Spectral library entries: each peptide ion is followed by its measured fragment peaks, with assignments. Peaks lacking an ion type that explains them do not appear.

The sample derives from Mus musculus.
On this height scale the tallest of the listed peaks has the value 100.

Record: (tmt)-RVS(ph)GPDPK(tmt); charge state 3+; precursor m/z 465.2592
193.6400	17	b1 2+
230.1710	58	cleaved tag
237.1686	8	y2 2+
277.6852	25	b3-H3PO4 2+
306.1959	10	b4-H3PO4 2+
354.7218	4	b5-H3PO4 2+
376.2768	31	y1
386.2753	4	b1
412.2362	52	b6-H3PO4 2+
432.6008	16	p-H3PO4 3+
461.2249	3	b6 2+
468.3145	5	b2-NH3
473.3300	100	y2
588.3573	3	y3
823.4658	9	b6-H3PO4
Chance of being right: 99%